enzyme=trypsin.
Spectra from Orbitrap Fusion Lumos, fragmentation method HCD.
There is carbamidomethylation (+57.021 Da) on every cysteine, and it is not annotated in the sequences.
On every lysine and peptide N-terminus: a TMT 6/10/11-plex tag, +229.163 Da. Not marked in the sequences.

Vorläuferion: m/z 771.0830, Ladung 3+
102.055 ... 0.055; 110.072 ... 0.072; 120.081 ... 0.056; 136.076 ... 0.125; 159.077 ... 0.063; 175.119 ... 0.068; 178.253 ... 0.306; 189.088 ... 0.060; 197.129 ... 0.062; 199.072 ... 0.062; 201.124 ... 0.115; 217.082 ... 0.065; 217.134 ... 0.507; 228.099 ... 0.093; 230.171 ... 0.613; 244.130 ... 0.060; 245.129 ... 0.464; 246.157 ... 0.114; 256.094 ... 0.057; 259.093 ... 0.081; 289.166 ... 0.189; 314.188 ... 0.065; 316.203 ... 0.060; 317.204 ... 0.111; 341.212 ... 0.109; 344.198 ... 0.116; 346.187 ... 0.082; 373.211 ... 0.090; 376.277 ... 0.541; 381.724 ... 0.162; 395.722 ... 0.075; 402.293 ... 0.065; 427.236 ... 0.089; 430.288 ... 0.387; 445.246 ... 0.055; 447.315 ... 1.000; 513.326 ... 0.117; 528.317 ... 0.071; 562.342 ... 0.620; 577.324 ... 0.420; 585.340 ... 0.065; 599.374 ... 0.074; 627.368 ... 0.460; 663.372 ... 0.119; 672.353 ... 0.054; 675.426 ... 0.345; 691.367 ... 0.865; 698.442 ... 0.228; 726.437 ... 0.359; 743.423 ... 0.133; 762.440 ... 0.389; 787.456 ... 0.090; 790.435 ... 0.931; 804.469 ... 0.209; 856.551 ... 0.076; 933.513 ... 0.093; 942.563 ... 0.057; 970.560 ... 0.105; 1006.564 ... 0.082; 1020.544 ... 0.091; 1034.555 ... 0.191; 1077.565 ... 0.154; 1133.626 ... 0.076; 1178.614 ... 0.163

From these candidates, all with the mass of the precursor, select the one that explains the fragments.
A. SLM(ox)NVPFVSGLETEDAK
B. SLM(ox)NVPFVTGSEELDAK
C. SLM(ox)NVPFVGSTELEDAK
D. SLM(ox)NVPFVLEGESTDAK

Choose B, SLM(ox)NVPFVTGSEELDAK. b and y ions matched: 11 for A, 16 for B, 13 for C and 11 for D.

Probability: 99%
Marked peaks: 102.06 immonium E, 120.08 immonium F, 159.08 internal TG, 189.09 internal SE-CO, 197.13 internal VP, 199.07 internal SE-H2O, 201.12 internal VT, 217.08 internal SE, 217.13 internal PF-CO, 230.17 whole tag, 245.13 internal PF, 259.09 internal EE, 317.20 b1, 344.20 internal VPF, 376.28 y1, 402.29 a2, 430.29 b2, 445.25 internal PFVT, 447.32 y2, 513.33 b3-CH4SO, 562.34 y3, 577.32 b3, 627.37 b4-CH4SO, 663.37 a4, 675.43 y4, 691.37 b4, 726.44 b5-CH4SO, 762.44 a5, 790.44 b5, 804.47 y5, 933.51 y6, 970.56 b7-CH4SO, 1006.56 a7, 1020.54 y7, 1034.56 b7, 1077.57 y8, 1133.63 b8, 1178.61 y9